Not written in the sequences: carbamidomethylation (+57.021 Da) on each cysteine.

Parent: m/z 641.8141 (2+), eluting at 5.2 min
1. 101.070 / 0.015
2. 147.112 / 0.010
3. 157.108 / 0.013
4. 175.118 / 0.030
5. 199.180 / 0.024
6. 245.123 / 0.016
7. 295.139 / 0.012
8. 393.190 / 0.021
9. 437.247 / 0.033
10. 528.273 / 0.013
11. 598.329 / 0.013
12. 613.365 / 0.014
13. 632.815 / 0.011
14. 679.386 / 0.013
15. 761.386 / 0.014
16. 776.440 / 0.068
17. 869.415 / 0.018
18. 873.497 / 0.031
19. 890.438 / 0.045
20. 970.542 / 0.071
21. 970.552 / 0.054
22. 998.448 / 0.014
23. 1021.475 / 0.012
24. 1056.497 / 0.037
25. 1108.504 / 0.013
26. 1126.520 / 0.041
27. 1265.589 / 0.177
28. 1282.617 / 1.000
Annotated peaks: 175.118 y1, 393.190 y3, 869.415 y7, 998.448 y8, 1126.520 y9, 598.329 b5, 761.386 b6, 890.438 b7, 1021.475 b8, 1108.504 b9, 157.108 y1-H2O, 245.123 y2-NH3, 1282.617 p, 101.070 Q immonium
Suggested sequence: RQEAIYEMSR
Chance of being right: 90%
Modifications: none
Molecular formula: C53H87N17O18S
Calculated monoisotopic mass: 1281.6136 Da
Precursor mass error: +0.1 ppm
Explained intensity: 69%
Bonds covered: 8 of 9
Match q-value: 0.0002
Measured neutral mass: 1281.614 Da
Order not fixed by the main ion series: A4-I5

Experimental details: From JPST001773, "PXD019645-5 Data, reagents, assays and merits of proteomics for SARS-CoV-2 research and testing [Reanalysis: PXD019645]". For digestion, trypsin was used. The spectra were recorded on Orbitrap Fusion Lumos.